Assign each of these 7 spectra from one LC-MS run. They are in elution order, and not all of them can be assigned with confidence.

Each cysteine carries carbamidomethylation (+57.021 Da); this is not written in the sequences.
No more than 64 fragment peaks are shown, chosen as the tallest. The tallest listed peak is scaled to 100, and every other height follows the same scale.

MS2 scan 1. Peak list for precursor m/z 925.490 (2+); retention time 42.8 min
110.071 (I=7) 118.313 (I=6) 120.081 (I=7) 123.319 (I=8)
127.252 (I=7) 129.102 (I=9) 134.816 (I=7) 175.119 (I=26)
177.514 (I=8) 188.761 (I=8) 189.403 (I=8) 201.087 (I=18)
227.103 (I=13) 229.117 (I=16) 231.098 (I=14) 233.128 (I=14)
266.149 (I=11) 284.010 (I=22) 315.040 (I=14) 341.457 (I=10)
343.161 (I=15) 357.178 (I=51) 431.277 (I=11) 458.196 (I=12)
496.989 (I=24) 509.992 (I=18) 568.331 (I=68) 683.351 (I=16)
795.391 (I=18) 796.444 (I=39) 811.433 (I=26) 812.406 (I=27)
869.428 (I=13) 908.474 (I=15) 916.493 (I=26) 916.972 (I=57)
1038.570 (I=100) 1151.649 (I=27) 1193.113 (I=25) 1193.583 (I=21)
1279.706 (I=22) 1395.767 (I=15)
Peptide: IDQVN[Deamidated]QLLELDHQKR
Match probability: 95%
Close rivals: n/a
Backbone bonds with an ion: 10 of 14
Peak identities: y1 175.119, y3 431.277, y4 568.331, y5 683.351, y6 796.444, y8 1038.570, y9 1151.649, y10 1279.706, y13²⁺ 811.433, b2 229.117, b3 357.178, b7 812.406, b7-NH3 795.391, b8-NH3 908.474, prec-H2O²⁺ 916.493, prec-NH3²⁺ 916.972, int. DQV 343.161, immonium H 110.071

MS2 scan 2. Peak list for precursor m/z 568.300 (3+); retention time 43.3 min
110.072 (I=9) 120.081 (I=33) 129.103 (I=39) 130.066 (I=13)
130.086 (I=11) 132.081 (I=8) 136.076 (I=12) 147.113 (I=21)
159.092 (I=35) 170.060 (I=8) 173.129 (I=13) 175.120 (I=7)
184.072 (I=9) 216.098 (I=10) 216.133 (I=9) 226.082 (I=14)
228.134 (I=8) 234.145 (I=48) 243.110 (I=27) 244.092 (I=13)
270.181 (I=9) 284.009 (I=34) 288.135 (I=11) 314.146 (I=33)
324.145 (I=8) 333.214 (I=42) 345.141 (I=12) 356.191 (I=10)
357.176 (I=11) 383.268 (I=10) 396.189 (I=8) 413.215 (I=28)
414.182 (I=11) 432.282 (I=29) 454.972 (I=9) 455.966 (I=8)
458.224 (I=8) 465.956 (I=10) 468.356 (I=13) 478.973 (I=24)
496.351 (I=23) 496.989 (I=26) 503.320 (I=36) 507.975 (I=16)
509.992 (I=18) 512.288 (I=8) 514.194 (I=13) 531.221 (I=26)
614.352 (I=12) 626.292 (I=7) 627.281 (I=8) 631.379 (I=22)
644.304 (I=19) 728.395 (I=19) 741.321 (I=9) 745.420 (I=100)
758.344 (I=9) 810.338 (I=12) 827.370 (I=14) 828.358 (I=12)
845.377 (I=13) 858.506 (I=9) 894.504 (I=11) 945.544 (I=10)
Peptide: WTN[Deamidated]QLNSLNQAVVSK
Match probability: 55%
Close rivals: WTNQ[Deamidated]LNSLNQAVVSK (confidence 45%)
Peak identities for the first candidate: y1 147.113, y2 234.145, y3 333.214, y4 432.282, y5 503.320, y6 631.379, y7 745.420, y8 858.506, y9 945.544, b2 288.135, b4 531.221, b5 644.304, b6 758.344, b7 845.377, y1-H2O 129.103, y1-NH3 130.086, y2-H2O 216.133, y6-NH3 614.352, y7-NH3 728.395, b4-NH3 514.194, b5-H2O 626.292, b5-NH3 627.281, b6-NH3 741.321, b7-H2O 827.370, b7-NH3 828.358, int. N[Deamidated]Q-CO 216.098, int. LN 228.134, int. NQ 243.110, int. N[Deamidated]Q 244.092, int. AVV 270.181, int. NQA 314.146, int. TN[Deamidated]Q 345.141, int. QLN 356.191, int. N[Deamidated]QL 357.176, int. NQAV 413.215, int. TN[Deamidated]QL 458.224, immonium W 159.092

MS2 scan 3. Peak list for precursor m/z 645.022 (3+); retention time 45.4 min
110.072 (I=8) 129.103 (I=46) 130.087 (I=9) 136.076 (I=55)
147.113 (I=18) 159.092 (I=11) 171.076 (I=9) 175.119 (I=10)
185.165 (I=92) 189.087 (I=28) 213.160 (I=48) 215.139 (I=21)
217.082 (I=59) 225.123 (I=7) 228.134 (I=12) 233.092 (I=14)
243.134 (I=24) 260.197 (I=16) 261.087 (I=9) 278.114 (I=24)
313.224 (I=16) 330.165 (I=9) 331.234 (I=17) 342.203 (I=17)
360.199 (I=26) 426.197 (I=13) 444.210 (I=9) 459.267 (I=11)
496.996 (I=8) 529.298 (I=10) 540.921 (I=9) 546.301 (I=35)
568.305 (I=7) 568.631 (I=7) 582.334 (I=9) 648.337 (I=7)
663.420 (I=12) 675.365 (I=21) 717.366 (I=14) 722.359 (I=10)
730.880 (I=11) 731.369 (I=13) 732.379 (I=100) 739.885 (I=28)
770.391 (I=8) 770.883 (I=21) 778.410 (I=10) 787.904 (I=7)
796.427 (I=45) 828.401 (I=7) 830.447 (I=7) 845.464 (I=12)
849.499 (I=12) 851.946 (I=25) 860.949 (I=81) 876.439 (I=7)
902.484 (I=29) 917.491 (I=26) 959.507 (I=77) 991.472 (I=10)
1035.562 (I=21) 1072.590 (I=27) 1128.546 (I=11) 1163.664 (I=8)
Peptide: VLELEGEKGEWGFKALK
Match probability: 99%
Close rivals: n/a
Backbone bonds with an ion: 12 of 16
Peak identities: y1 147.113, y2 260.197, y3 331.234, y6 663.420, y7 849.499, y9 1035.562, y10 1163.664, y10²⁺ 582.334, y12²⁺ 675.365, y13²⁺ 739.885, y14²⁺ 796.427, y15²⁺ 860.949, y16²⁺ 917.491, b2 213.160, b3 342.203, b7 770.391, y1-H2O 129.103, y1-NH3 130.087, y3-H2O 313.224, y13-H2O²⁺ 730.880, y13-NH3²⁺ 731.369, y15-H2O²⁺ 851.946, a2 185.165, int. EGEK 444.210, immonium W 159.092

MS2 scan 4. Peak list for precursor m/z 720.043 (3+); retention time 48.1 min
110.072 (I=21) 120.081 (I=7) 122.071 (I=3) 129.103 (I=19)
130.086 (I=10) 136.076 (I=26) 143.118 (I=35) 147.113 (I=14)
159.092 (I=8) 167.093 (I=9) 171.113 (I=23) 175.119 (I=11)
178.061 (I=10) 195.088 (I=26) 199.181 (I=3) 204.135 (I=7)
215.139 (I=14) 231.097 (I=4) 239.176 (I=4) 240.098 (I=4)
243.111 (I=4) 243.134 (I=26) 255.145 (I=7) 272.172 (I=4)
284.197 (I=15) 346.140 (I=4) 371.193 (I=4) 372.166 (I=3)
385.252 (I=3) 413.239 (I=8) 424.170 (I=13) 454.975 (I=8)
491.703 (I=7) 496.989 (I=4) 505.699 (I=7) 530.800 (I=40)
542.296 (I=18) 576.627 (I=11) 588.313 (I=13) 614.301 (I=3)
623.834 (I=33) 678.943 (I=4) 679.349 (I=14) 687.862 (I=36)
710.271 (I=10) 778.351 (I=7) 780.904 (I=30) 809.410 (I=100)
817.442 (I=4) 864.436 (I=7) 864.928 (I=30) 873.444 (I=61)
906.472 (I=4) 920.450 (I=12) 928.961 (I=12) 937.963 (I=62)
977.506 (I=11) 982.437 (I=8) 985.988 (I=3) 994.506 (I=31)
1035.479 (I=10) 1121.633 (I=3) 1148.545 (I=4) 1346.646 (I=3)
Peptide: GILEQGWQADSTTRMVLPR
Match probability: 99%
Close rivals: n/a
Backbone bonds with an ion: 12 of 18
Peak identities: y1 175.119, y2 272.172, y3 385.252, y9²⁺ 530.800, y10²⁺ 588.313, y11²⁺ 623.834, y12²⁺ 687.862, y13²⁺ 780.904, y14²⁺ 809.410, y15²⁺ 873.444, y16²⁺ 937.963, y17²⁺ 994.506, b2 171.113, b3 284.197, b4 413.239, y2-NH3 255.145, y12-NH3²⁺ 679.349, y15-H2O²⁺ 864.436, y15-NH3²⁺ 864.928, y16-H2O²⁺ 928.961, y17-NH3²⁺ 985.988, a2 143.118, int. LE-CO 215.139, int. LE 243.134, int. LEQ 371.193, int. QGW 372.166, immonium W 159.092

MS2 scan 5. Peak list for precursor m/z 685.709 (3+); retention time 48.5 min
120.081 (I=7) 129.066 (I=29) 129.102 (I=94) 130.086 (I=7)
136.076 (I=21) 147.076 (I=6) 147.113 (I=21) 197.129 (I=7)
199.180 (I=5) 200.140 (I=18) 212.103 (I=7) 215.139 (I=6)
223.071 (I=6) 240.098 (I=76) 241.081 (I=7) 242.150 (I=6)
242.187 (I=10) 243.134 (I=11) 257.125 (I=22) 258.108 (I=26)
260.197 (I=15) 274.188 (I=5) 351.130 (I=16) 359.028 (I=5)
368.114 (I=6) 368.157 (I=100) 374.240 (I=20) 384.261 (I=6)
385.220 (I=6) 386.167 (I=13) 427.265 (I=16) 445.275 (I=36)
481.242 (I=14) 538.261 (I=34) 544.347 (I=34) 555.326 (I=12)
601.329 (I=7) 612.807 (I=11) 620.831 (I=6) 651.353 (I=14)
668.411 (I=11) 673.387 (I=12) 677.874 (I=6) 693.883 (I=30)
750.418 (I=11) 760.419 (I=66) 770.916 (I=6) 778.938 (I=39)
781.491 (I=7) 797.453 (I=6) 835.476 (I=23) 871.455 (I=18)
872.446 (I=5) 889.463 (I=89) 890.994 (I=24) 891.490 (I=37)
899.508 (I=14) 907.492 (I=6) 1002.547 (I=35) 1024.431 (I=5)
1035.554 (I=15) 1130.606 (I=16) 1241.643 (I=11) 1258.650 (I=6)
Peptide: EQQLGLKQQIESEVANLK
Match probability: 99%
Close rivals: n/a
Backbone bonds with an ion: 16 of 17
Peak identities: y1 147.113, y2 260.197, y3 374.240, y4 445.275, y5 544.347, y6 673.387, y7 760.419, y8 889.463, y9 1002.547, y10 1130.606, y12²⁺ 693.883, y13²⁺ 750.418, y14²⁺ 778.938, y15²⁺ 835.476, y16²⁺ 899.508, b2 258.108, b3 386.167, b7 797.453, y1-H2O 129.102, y1-NH3 130.086, y2-H2O 242.187, y4-H2O 427.265, y8-H2O 871.455, y11-NH3 1241.643, y11-H2O²⁺ 620.831, y16-NH3²⁺ 890.994, b2-H2O 240.098, b2-NH3 241.081, b3-H2O 368.157, b4-H2O 481.242, b5-H2O 538.261, b6-H2O 651.353, b8-H2O 907.492, b9-H2O 1035.554, int. IE-CO 215.139, int. QL 242.150, int. IE 243.134, int. QQ 257.125, int. KQQ 385.220, y16-NH3²⁺ isotope 891.490

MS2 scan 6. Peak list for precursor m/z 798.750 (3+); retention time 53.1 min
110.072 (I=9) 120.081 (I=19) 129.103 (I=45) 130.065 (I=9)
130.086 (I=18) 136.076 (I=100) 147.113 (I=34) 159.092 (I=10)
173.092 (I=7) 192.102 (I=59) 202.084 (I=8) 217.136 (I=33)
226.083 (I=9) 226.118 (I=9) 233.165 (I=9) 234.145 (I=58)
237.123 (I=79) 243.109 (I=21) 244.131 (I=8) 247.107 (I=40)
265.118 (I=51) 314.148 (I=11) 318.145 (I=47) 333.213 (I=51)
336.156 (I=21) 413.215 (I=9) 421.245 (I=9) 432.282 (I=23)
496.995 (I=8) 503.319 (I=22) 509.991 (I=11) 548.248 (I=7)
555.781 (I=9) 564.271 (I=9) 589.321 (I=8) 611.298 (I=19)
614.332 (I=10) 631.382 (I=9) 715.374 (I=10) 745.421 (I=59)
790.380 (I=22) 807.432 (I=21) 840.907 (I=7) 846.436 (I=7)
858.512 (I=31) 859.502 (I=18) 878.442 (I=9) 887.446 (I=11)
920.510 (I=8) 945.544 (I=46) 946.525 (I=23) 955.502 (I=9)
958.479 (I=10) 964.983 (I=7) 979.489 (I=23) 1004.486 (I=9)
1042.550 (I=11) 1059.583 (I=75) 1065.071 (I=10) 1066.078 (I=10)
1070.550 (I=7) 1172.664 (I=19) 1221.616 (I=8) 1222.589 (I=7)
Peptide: YTALDKWTNQLNSLNQAVVSK picked at isotope +1
Match probability: 50%
Close rivals: YTALDKWTNQ[Deamidated]LNSLNQAVVSK (confidence 20%); YTALDKWTN[Deamidated]QLNSLNQAVVSK (confidence 20%)
Peak identities for the first candidate: y1 147.113, y2 234.145, y3 333.213, y4 432.282, y5 503.319, y6 631.382, y7 745.421, y8 858.512, y9 945.544, y10 1059.583, y11 1172.664, y19²⁺ 1065.071, b2 265.118, b3 336.156, b5 564.271, b7 878.442, b8 979.489, b10²⁺ 611.298, y1-H2O 129.103, y1-NH3 130.086, y8-NH3²⁺ 421.245, y10-NH3 1042.550, b2-H2O 247.107, b3-H2O 318.145, a2 237.123, int. TA 173.092, int. NS 202.084, int. NQ 243.109, int. DK 244.131, int. NQA 314.148, int. NQAV 413.215, immonium Y 136.076, immonium W 159.092

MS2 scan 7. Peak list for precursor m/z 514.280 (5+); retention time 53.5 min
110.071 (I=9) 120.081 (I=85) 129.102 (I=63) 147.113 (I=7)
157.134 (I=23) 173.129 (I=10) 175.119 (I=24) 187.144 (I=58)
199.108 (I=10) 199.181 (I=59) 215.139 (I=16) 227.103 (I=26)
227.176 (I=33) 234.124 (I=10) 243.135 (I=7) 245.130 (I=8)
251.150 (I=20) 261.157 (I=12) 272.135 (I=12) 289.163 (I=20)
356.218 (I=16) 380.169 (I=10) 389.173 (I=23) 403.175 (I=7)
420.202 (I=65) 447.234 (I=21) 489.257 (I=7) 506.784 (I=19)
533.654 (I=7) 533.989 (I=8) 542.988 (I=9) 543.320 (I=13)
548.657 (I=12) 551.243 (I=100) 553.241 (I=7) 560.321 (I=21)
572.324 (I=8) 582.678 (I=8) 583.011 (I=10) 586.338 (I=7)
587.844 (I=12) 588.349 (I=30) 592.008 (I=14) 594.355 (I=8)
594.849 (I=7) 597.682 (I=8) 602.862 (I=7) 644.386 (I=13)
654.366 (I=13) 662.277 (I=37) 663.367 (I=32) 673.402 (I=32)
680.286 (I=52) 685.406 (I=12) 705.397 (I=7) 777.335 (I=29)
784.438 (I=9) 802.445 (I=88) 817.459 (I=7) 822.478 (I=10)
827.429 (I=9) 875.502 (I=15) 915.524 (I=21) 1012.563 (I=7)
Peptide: ALKQMIKINFKLTNFPEMMNR
Match probability: 99%
Close rivals: n/a
Backbone bonds with an ion: 10 of 20
Peak identities: y1 175.119, y2 289.163, y3 420.202, y4 551.243, y5 680.286, y6 777.335, y6²⁺ 389.173, b5 572.324, b6 685.406, b10²⁺ 594.355, b14²⁺ 822.478, b14³⁺ 548.657, b15³⁺ 597.682, y2-NH3 272.135, y3-NH3 403.175, y5-H2O 662.277, y6-H2O²⁺ 380.169, a2 157.134, immonium F 120.081

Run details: Source organism: Homo sapiens. enzyme=trypsin. Fragmentation type: HCD.